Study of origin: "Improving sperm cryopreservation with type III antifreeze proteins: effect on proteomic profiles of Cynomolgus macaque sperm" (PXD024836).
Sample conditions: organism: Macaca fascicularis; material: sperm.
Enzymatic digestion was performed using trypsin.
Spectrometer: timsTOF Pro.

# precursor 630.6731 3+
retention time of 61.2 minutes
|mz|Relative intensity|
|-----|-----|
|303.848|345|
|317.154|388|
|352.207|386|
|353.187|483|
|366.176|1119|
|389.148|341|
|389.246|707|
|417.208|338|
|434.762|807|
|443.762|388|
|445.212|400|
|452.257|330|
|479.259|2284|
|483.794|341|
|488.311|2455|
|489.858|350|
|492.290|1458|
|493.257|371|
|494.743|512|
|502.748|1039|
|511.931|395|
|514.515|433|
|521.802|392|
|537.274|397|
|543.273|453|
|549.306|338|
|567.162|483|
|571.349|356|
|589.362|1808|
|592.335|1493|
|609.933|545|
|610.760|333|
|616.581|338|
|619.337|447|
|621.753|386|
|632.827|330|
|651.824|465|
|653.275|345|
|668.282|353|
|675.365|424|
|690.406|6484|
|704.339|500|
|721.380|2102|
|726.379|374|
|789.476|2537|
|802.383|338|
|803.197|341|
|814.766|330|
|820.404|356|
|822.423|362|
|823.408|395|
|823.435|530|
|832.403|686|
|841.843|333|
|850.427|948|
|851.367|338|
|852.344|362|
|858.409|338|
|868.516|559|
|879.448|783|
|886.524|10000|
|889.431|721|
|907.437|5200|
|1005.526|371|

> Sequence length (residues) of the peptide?
Number of residues: 17.

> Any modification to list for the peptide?
No, none.

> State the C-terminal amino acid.
Arginine, i.e. R.

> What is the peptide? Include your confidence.
DLHLLEEGPPVTTVLTR
Match confidence: confident, 99%
Could also be: none

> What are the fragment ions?
| m/z | ion |
|---|---|
| 389.246 | y3 |
| 488.311 | y4 |
| 589.362 | y5 |
| 690.406 | y6 |
| 789.476 | y7 |
| 886.524 | y8 |
| 443.762 | y8^2 |
| 492.290 | y9^2 |
| 366.176 | b3 |
| 479.259 | b4 |
| 592.335 | b5 |
| 721.380 | b6 |
| 850.427 | b7 |
| 907.437 | b8 |
| 502.748 | b9^2 |
| 571.349 | y5-H2O |
| 868.516 | y8-H2O |
| 434.762 | y8-H2O^2 |
| 832.403 | b7-H2O |
| 889.431 | b8-H2O |
| 445.212 | b8-H2O^2 |
| 822.423 | a7 |
| 879.448 | a8 |

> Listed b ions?
b3, b4, b5, b6, b7, b8 and b9.

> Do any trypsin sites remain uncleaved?
Count: 0.

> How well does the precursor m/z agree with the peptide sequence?
Against the calculated m/z of 630.6826, the error is -15.0 ppm.

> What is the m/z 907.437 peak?
m/z 907.437, ion b8, the first 8 residues (DLHLLEEG), charge 1+.